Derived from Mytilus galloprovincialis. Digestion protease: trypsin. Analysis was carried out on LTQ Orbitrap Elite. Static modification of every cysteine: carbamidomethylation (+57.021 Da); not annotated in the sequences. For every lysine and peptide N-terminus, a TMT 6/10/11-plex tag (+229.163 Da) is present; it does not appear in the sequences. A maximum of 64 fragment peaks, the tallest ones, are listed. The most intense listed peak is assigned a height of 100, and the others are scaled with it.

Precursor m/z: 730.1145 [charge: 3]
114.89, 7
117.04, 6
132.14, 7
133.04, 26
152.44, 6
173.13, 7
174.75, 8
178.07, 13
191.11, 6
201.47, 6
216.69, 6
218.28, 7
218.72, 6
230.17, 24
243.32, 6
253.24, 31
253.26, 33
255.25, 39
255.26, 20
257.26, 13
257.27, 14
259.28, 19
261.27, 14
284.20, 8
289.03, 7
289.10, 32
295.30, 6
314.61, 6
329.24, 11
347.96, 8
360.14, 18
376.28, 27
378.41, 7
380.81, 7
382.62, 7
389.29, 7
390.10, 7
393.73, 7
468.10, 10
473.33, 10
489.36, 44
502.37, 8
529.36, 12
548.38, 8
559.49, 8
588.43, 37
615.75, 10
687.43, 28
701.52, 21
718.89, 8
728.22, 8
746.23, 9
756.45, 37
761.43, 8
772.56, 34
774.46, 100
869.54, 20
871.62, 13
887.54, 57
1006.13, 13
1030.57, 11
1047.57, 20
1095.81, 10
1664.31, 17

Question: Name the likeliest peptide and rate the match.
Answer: VLSSASICQAAVALVLK
Posterior probability: 99%
Not ruled out: n/a

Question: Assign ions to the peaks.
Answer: b6 = 774.46 | b7 = 887.54 | y2 = 489.36 | b6-H2O = 756.45 | y3 = 588.43 | y5 = 772.56 | internal CQ = 289.10 | b5 = 687.43 | y1 = 376.28 | imm. C(cam) = 133.04 | whole tag = 230.17 | y4 = 701.52 | b8 = 1047.57 | b7-H2O = 869.54 | internal CQA = 360.14 | y6 = 871.62 | b3 = 529.36 | b1 = 329.24 | internal VAL = 284.20

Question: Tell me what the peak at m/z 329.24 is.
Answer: m/z 329.24 represents b1, namely the first residue (V), charge 1+.

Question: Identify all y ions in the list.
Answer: y1, y2, y3, y4, y5 and y6.